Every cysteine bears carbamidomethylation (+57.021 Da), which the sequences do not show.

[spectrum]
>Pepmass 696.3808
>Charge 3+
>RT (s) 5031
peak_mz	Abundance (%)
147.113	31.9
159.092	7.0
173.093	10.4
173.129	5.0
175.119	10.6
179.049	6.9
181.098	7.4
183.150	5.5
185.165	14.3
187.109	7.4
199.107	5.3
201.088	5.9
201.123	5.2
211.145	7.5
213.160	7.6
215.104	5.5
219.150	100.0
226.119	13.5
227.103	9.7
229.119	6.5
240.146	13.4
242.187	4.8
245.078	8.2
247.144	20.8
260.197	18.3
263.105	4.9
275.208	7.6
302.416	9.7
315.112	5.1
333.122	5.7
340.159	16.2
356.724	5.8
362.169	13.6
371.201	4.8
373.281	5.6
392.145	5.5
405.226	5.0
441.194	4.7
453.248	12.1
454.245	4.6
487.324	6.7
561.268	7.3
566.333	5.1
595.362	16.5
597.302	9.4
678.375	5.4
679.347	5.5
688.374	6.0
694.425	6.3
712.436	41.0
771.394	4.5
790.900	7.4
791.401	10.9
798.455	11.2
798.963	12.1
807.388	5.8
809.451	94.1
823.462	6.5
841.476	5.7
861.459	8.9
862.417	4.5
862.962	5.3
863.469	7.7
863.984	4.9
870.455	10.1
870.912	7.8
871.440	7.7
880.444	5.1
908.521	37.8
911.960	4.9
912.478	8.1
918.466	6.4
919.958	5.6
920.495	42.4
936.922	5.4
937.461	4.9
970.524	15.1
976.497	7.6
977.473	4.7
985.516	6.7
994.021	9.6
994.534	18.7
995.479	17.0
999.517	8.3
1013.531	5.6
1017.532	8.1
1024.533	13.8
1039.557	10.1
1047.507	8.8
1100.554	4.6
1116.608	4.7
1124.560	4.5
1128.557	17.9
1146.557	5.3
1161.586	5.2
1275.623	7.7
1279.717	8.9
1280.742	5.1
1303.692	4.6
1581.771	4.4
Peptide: VFDEFK[+42.0470]PLVEEPQNLIK
Conf.: high
PTMs: trimethylation on K6; Mass error: -6.9 ppm; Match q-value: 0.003; Protein match: Albumin (ALB, P02768); Location: 397-413; Organism: Homo sapiens; Observed mass: 2086.121 Da; Residues the ladder does not order: F5-K6, L8-V9, P12-Q13
Marked peaks:
y1 147.113
a2 219.150
y2-H2O 242.187
b2 247.144
y2 260.197
internal PQN 340.159
y6^2 356.724
b3 362.169
y3 373.281
internal FDE 392.145
b7^2 453.248
y4 487.324
internal PQNLI 566.333
b11-H2O^2 679.347
b11^2 688.374
y6 712.436
b6-NH3 791.401
y13^2 798.963
y7-H2O 823.462
y7 841.476
y15-NH3^2 912.478
y8 970.524
y16^2 994.534
y11 1279.717

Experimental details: Species: Homo sapiens. Conditions of this sample: material: wound fluid; clinical group: fingertip amputation wound; treatment: silicone finger cap. The digest was prepared with trypsin. Spectrometer: Q Exactive HF.